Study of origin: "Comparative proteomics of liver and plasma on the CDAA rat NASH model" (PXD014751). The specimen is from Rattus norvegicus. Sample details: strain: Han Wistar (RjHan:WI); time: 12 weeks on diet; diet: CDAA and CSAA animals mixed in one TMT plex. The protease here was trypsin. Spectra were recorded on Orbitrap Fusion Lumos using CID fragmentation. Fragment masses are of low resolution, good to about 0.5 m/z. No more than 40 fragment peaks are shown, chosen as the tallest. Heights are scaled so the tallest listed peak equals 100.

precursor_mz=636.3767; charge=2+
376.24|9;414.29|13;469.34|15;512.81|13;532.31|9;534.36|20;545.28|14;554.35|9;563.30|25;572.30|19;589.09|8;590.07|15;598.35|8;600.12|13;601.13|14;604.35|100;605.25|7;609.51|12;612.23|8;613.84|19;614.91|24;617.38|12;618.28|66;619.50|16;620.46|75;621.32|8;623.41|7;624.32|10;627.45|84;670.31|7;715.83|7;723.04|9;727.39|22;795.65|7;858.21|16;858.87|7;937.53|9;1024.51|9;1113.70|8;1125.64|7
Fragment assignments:
545.28 y5+
598.35 b3+
727.39 b4+
937.53 b6+
469.34 b6++
1024.51 b7+
512.81 b7++
1125.64 b8+
563.30 b8++
627.45 precursor-H2O++
Leading candidate: (tmt)-LRVEPLSTQ, 0.95
Precursor mass error: -4.7 ppm; Cleavages seen: 5 of 8; Protein: Cytochrome P450 4F4 (Cyp4f4, P51869); Species: Rattus norvegicus; Measured neutral mass: 1270.739 Da